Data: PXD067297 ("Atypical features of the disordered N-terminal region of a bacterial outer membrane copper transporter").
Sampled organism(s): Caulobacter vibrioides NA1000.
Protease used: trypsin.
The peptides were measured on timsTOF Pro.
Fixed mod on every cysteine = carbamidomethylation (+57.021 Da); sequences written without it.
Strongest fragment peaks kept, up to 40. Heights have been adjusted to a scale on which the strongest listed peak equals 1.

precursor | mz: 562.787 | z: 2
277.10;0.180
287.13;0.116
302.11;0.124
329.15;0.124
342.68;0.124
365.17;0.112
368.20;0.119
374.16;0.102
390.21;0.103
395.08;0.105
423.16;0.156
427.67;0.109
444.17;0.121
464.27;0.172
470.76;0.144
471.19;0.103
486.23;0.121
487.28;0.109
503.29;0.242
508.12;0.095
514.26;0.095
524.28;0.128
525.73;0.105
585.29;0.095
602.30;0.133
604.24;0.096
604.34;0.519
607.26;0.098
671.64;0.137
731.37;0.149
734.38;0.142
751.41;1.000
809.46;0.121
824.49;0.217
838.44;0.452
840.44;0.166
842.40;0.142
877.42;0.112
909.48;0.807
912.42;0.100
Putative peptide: TNASFTLTNR (near certain, 99%)
Modifications: none; Theoretical neutral mass: 1123.5622 Da; Matched intensity: 47%; Bond coverage: 6 of 9; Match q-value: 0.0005; Protein match: M14 peptidase-family protein (CCNA_01036, A0A0H3C6B8); Taxon: Caulobacter vibrioides; Measured neutral mass: 1123.559 Da
Matched peaks:
| m/z | ion |
|---|---|
| 390.21 | y(3)+ |
| 503.29 | y(4)+ |
| 604.34 | y(5)+ |
| 751.41 | y(6)+ |
| 838.44 | y(7)+ |
| 909.48 | y(8)+ |
| 287.13 | b(3)+ |
| 374.16 | b(4)+ |
| 734.38 | y(6)-NH3+ |